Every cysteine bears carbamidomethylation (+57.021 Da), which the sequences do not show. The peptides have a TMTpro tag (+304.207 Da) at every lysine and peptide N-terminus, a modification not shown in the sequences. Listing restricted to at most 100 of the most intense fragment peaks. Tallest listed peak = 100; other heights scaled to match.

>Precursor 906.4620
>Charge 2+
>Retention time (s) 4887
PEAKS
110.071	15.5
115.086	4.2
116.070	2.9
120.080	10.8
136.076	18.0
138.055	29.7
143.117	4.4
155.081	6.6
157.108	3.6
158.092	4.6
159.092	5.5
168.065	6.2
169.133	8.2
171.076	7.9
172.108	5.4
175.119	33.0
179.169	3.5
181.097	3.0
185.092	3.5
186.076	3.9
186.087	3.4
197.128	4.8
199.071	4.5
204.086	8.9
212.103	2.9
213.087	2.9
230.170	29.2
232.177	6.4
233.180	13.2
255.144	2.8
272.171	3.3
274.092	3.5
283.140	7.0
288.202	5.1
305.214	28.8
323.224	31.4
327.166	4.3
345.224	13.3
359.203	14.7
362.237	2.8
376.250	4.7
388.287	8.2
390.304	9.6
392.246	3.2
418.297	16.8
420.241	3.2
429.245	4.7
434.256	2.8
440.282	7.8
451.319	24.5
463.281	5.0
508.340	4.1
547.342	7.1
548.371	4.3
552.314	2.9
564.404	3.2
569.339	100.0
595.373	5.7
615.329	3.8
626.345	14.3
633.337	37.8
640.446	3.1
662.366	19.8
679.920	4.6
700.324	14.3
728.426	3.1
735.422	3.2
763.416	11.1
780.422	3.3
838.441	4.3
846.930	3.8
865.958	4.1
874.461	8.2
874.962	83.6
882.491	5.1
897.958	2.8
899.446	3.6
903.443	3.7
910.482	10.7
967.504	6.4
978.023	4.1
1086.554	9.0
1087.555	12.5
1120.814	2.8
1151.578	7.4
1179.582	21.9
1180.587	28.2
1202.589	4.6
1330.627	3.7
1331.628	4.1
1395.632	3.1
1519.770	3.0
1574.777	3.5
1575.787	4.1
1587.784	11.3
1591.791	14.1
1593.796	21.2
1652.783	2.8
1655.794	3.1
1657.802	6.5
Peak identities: 120.080: imm(F) | 157.108: y1-H2O | 158.092: y1-NH3 | 175.119: y1 | 288.202: y2 | 305.214: tag ion | 390.304: a1 | 418.297: b1 | 547.342: b2 | 569.339: y5-CH4SO | 615.329: y5-H2O | 633.337: y5 | 662.366: b3 | 735.422: a4 | 763.416: b4 | 838.441: y8-CH4SO | 874.461: parent-CH4SO^2 | 882.491: a5 | 910.482: b5 | 967.504: b6 | 1086.554: y10-CH4SO | 1179.582: b8 | 1180.587: b8+i | 1330.627: y12-CH4SO | 1331.628: y12-CH4SO+i
Potential peptides:
* LEDTFGPDPTM[+15.9949]IR [high]
Modifications: oxidation on M11 | Elemental formula: C73[13C]7H127N17[15N]2O26S | Theoretical neutral mass: 1810.9096 Da | Intensity explained: 39% | Backbone bonds with an ion: 9 of 12 | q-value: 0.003 | From protein: CCN family member 2 (CCN2, P29279) | Order not fixed by the main ion series: P7-D8, P9-M11

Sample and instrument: The sample was obtained from Homo sapiens. The sample was digested using trypsin. The instrument in this experiment was Orbitrap Exploris 480; ions were fragmented by HCD.